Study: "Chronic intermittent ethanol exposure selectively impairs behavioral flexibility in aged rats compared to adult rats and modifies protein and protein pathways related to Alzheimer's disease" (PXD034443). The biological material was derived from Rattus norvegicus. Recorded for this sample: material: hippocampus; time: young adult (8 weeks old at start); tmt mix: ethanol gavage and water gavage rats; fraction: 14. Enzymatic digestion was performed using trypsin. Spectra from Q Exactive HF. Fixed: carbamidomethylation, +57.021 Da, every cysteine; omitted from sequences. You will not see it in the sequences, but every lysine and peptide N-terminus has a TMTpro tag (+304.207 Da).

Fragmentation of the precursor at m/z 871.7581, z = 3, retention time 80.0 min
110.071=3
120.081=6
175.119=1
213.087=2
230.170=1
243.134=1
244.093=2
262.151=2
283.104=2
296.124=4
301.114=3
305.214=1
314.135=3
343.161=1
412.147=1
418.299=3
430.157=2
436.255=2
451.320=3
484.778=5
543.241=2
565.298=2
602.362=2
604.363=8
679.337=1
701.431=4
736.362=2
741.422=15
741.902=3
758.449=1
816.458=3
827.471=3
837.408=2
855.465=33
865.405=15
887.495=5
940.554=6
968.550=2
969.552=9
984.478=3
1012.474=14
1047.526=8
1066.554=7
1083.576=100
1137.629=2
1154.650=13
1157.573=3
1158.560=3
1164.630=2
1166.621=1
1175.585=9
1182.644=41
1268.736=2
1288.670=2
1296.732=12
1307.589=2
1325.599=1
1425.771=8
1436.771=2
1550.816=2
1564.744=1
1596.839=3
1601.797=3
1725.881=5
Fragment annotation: {"175.119": "y1", "262.151": "y2", "602.362": "y5", "701.431": "y6", "816.458": "y7", "887.495": "y8", "1047.526": "y9", "1175.585": "y10", "1288.670": "y11", "1601.797": "y14", "436.255": "b1", "565.298": "b2", "679.337": "b3", "736.362": "b4", "865.405": "b5", "1012.474": "b6", "1325.599": "b9", "1157.573": "y10-H2O", "1158.560": "y10-NH3", "1307.589": "b9-H2O", "837.408": "a5", "984.478": "a6", "283.104": "int ENG-H2O", "296.124": "int PDT-H2O", "301.114": "int ENG", "314.135": "int PDT", "343.161": "int DVQ", "430.157": "int ENGE", "120.081": "immonium F", "305.214": "whole tag"}
Assignment: MENGEFPDTIQCADVQLVSR, 0.99
PTMs: only the fixed ones
Formula: C104[13C]7H178N28[15N]2O38S2
Intensity explained: 27%
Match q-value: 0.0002
From protein: Kallikrein i (Klk6, A0A1R3UDT9)
Position in protein: 162-181
Species: Rattus norvegicus
Observed mass: 2612.252 Da
Residues the ladder does not order: P7-T9, Q16-V18